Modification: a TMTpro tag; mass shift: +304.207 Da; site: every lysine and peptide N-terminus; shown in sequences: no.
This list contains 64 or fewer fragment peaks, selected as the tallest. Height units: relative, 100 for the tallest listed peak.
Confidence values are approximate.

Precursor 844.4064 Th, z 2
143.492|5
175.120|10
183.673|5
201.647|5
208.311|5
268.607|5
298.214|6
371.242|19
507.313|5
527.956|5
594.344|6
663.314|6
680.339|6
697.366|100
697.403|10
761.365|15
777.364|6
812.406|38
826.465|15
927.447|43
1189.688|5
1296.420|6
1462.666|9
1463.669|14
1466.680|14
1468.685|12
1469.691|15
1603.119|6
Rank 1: TTSSMDPNDM(+15.99)LR
Estimated probability: 0.90
Mods: oxidation on M10
Elemental formula: C61[13C]7H115N17[15N]2O26S2
Bonds covered: 4 of 11
Protein match: Serine/threonine-protein kinase MARK1 (Mark1, Q8VHJ5)
Protein positions: 708-719
Taxon: Mus musculus
Observed mass: 1686.798 Da
Fragment annotation: 175.12 (y1), 371.24 (y3-CH4SO), 507.31 (b2), 594.34 (b3), 697.37 (y6-CH4SO), 761.37 (y6), 812.41 (precursor-CH4SO^2), 927.45 (b6)

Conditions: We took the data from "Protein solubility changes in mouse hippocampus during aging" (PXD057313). Taxon: Mus musculus. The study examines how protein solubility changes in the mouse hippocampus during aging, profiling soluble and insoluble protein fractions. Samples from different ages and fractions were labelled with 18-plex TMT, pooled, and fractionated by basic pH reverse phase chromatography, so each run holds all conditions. Conditions of this sample: run type: fraction series; material: hippocampus; fraction: 34. Enzyme used for proteolysis: trypsin. The instrument in this experiment was Orbitrap Exploris 480; ions were fragmented by HCD.